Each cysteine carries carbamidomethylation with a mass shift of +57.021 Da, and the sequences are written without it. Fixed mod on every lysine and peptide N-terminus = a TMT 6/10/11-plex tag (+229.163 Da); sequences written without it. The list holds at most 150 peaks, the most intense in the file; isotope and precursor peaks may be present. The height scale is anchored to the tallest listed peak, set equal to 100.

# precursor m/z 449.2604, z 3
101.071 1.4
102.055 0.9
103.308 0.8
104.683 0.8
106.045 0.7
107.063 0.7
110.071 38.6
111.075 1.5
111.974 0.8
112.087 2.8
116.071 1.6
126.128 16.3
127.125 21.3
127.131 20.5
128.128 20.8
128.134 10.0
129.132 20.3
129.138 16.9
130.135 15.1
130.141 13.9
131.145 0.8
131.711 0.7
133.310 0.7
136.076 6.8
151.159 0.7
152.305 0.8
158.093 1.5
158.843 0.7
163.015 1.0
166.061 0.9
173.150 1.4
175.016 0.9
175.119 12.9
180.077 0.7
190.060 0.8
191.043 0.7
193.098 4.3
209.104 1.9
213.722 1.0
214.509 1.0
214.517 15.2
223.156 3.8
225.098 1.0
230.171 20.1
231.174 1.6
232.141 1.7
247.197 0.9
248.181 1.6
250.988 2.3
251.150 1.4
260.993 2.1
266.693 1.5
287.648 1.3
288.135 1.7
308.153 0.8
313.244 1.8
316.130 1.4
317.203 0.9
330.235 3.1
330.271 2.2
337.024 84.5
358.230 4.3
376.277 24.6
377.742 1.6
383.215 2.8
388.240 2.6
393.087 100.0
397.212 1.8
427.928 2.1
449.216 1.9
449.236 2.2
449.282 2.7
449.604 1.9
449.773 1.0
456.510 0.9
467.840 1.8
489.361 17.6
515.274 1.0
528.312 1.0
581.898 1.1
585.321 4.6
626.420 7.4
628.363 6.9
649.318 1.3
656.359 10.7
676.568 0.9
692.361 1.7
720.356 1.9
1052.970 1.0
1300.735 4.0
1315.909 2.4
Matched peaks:
376.277  y1+ +K
489.361  y2+ +I
626.420  y3+ +H
377.742  y5++ +GA
358.230  b1+ +Q
649.318  b4+ +M(ox)SG
720.356  b5+ +A
585.321  b4-CH4SO+
656.359  b5-CH4SO+
330.235  a1+
692.361  a5+
427.928  parent-CH4SO+++
101.071  immonium Q
110.071  immonium H
230.171  whole tag
126.128  reporter ion
127.125  reporter ion
127.131  reporter ion
128.128  reporter ion
128.134  reporter ion
129.132  reporter ion
129.138  reporter ion
130.135  reporter ion
130.141  reporter ion
131.145  reporter ion
111.075  immonium H iso1
231.174  whole tag iso1
Top hit: QM(ox)SGAHIK
Match probability: 0.99
PTMs: oxidation on M2
Formula: C52[13C]8H102N14[15N]2O16S
Calculated mass: 1344.7590 Da
Share of listed intensity explained: 49%
Taxon: Homo sapiens
Neutral mass: 1344.759 Da

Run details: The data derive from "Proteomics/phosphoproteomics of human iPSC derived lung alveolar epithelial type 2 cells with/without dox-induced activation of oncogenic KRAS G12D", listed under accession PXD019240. The analysed material came from Homo sapiens. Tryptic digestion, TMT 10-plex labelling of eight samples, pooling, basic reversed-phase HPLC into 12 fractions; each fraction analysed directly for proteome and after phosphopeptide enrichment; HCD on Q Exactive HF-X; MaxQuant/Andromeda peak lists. Sample conditions: strain: iPSC line with NKX2-1 GFP and SFTPC tdTomato reporters; material: iPSC-derived alveolar epithelial type 2 cells; genotype: doxycycline-inducible KRAS G12D in AAVS1; extract: whole proteome; tmt mix: doxycycline vs vehicle. For digestion, trypsin was used. The measurements were made on Q Exactive HF-X. Fragments with a clear isotope pattern were recalculated as singly charged ions.